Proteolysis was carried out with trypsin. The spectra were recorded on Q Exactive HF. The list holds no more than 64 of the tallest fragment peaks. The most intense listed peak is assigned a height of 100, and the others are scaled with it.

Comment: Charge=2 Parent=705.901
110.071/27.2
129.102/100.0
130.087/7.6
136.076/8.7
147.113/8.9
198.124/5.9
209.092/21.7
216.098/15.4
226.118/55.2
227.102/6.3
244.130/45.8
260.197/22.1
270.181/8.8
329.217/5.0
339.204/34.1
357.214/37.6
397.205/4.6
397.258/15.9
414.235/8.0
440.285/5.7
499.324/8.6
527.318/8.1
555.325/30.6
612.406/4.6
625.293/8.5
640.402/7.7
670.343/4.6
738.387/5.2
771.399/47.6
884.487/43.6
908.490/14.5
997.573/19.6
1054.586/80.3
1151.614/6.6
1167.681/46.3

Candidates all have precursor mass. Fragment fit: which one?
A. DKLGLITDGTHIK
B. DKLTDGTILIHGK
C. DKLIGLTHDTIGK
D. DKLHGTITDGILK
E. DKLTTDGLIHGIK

A fits best. Matching b and y ions: 16 for A, 5 for B, 10 for C, 7 for D and 7 for E.

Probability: 99%
Labelled peaks: {"110.07": "immonium H", "129.10": "y1-H2O", "130.09": "y1-NH3", "147.11": "y1", "226.12": "b2-H2O", "227.10": "b2-NH3", "244.13": "b2", "260.20": "y2", "329.22": "a3", "339.20": "b3-H2O", "357.21": "b3", "397.21": "b4-NH3", "397.26": "y3", "414.24": "b4", "499.32": "a5", "527.32": "b5", "555.33": "y5", "612.41": "a6", "640.40": "b6", "670.34": "y6", "771.40": "y7", "884.49": "y8", "997.57": "y9", "1054.59": "y10", "1151.61": "b11", "1167.68": "y11"}